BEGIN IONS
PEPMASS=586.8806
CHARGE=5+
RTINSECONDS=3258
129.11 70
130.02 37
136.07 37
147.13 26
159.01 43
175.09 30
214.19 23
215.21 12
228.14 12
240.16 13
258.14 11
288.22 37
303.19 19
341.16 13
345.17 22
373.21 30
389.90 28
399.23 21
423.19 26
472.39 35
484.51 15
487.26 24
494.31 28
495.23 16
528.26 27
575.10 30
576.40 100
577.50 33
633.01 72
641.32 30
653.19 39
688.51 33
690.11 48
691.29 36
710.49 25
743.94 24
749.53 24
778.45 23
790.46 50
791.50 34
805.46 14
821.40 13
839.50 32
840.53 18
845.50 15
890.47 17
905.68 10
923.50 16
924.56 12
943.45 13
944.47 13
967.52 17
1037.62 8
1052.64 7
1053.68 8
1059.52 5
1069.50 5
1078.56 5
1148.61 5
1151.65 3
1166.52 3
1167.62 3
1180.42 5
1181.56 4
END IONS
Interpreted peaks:
y1 +R: 175.09
y3 +SH: 399.23
y4 +E: 528.26
y5 +L: 641.32
y6 +H: 778.45
y6²⁺: 389.90
y9 +DEE: 1151.65
y9²⁺: 576.40
y10²⁺ +L: 633.01
b2 +WW: 373.21
b3 +N: 487.26
b9: 1167.62
y17-H2O²⁺: 1052.64
a2: 345.17
b14²⁺ or y7-NH3: 890.47
W immonium: 159.01
Potential peptides: {"WWNPPQEKTIEEQLDEEHLESHR": "99%"}
Modified residues: none
Precursor mass error: +1.2 ppm
Explained intensity: 32%
Backbone bonds with an ion: 10 of 22
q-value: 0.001
Species: Mus musculus
Precursor neutral mass: 2929.367 Da
Stretches of unproven order: P4-T9, I10-Q13, D15-E17, S21-H22

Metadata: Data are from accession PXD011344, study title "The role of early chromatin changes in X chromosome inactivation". Organism(s): Mus musculus. Conditions of this sample: strain: TX1072 female embryonic stem cell line or derived clone; material: embryonic stem cell nuclear extract; extract: anti-FLAG immunoprecipitation, on-bead digest. The digest was prepared with trypsin. Spectra were acquired by HCD fragmentation; the instrument was Orbitrap Fusion. Fragment masses are of low resolution, good to about 0.5 m/z.